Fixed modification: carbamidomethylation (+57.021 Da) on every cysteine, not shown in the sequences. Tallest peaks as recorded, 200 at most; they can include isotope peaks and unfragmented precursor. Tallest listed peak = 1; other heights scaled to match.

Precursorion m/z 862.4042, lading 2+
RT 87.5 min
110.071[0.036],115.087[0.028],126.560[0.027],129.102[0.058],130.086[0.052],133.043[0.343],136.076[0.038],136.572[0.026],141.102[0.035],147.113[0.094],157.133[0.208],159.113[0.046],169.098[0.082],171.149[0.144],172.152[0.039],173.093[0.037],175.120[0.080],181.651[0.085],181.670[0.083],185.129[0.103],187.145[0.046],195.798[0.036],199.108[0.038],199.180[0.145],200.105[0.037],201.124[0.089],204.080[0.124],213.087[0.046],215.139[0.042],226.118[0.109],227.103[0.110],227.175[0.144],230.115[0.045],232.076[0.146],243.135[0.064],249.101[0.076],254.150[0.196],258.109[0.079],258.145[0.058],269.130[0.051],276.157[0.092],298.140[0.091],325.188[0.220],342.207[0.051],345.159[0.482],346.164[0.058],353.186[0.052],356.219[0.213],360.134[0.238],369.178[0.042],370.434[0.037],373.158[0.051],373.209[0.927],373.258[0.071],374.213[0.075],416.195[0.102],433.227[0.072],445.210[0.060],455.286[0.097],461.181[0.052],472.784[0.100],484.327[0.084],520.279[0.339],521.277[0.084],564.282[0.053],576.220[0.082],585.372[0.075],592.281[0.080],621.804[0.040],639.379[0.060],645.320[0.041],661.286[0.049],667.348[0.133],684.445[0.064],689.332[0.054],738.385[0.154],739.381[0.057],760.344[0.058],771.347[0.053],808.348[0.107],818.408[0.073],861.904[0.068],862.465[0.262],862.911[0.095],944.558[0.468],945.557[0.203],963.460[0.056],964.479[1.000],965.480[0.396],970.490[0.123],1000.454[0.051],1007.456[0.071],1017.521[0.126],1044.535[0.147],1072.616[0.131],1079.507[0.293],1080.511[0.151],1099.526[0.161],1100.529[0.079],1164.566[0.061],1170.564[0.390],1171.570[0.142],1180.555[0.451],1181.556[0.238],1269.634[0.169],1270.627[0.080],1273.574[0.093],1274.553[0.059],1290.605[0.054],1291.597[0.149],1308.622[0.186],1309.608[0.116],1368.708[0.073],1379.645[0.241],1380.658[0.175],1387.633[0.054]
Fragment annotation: 147.113 -> y1, 276.157 -> y2, 373.209 -> y3, 520.279 -> y4, 667.348 -> y5, 738.385 -> y6, 964.479 -> y8, 1079.507 -> y9, 1180.555 -> y10, 1308.622 -> y11, 1379.645 -> y12, 185.129 -> b2, 345.159 -> b3, 416.195 -> b4, 129.102 -> y1-H2O, 130.086 -> y1-NH3, 258.145 -> y2-H2O, 1290.605 -> y11-H2O, 1291.597 -> y11-NH3, 157.133 -> a2, 199.108 -> int PE-CO, 200.105 -> int AQ, 204.080 -> int CA-CO, 213.087 -> int DP, 227.103 -> int PE, 230.115 -> int QT, 232.076 -> int CA, 298.140 -> int PEA, 360.134 -> int CAQ, 445.210 -> int PEAF, 461.181 -> int CAQT, 592.281 -> int PEAFF, 689.332 -> int PEAFFP, 133.043 -> immonium C(cam), 346.164 -> b3+i, 374.213 -> y3+i, 965.480 -> y8+i, 1080.511 -> y9+i, 1181.556 -> y10+i, 1380.658 -> y12+i
Rank 1: ALCAQTDPEAFFPEK - 99%
Elemental formula: C77H114N18O25S
Calculated mass: 1722.7923 Da
Precursor mass error: +0.9 ppm
Intensity explained: 52%
Cleavages seen: 12 of 14
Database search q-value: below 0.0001
Precursor neutral mass: 1722.794 Da
Residues the ladder does not order: A1-L2, P8-E9

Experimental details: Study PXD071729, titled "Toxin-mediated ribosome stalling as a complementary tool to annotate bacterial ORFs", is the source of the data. The sample derives from Mycobacterium tuberculosis H37Rv. The enzyme used for digestion was trypsin. Measurements were performed with Orbitrap Eclipse as the instrument.